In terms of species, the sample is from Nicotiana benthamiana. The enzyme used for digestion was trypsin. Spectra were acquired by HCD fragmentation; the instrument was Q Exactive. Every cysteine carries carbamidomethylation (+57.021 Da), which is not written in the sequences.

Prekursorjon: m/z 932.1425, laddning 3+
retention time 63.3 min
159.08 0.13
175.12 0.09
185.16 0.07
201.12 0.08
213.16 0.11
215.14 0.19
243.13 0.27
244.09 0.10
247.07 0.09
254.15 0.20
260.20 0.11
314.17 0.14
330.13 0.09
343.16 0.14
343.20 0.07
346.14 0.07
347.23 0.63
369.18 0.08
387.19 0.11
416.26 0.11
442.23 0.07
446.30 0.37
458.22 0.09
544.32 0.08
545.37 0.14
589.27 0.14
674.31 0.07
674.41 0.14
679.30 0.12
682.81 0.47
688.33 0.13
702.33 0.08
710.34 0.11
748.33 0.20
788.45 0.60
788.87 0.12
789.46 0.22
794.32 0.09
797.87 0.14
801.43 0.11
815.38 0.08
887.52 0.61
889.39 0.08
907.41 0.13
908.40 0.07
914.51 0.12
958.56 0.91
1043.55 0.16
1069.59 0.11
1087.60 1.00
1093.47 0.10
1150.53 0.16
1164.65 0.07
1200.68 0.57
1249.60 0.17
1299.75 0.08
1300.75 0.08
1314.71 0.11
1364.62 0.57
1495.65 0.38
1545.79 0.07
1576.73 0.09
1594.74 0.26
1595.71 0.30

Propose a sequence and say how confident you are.
#1 GTLDYEDLKDVDMVIEAVNEVVSLK | confident, 99%

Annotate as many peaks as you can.
159.08 [b2] | 185.16 [int. VI-CO] | 201.12 [int. SL] | 213.16 [int. VI] | 215.14 [y4-NH3²⁺] | 243.13 [int. IE] | 244.09 [int. NE] | 247.07 [int. DM] | 254.15 [b3-H2O] | 260.20 [y2] | 314.17 [int. IEA] | 330.13 [int. DVD] | 343.16 [int. VNE] | 343.20 [int. KDV] | 346.14 [int. VDM] | 347.23 [y3] | 369.18 [b4-H2O] | 387.19 [b4] | 442.23 [int. VNEV] | 446.30 [y4] | 458.22 [int. KDVD] | 545.37 [y5] | 674.31 [b12-NH3²⁺] | 674.41 [y6] | 679.30 [b6] | 682.81 [b12²⁺] | 748.33 [b13²⁺] | 788.45 [y7] | 788.87 [b14-H2O²⁺] | 794.32 [b7] | 797.87 [b14²⁺] | 887.52 [y8] | 889.39 [b8-H2O] | 907.41 [b8] | 958.56 [y9] | 1069.59 [y10-H2O] | 1087.60 [y10] | 1150.53 [b10] | 1200.68 [y11] | 1249.60 [b11] | 1299.75 [y12] | 1300.75 [y12 isotope] | 1364.62 [b12] | 1495.65 [b13] | 1545.79 [y14] | 1576.73 [b14-H2O] | 1594.74 [b14]

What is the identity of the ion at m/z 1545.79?
It is y14 at m/z 1545.79: the last 14 residues (DMVIEAVNEVVSLK), charge 1+.

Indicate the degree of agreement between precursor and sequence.
Compared with the calculated m/z (932.1404), the error amounts to +2.2 ppm.

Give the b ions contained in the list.
b2, b4, b6, b7, b8, b10, b11, b12, b13 and b14.

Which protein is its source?
Peroxisomal fatty acid beta-oxidation multifunctional protein AIM1-like (LOC104235287, A0A1U7XCC7, Nicotiana sylvestris), residues 374 to 398; it is shared, with other genes numbering 3.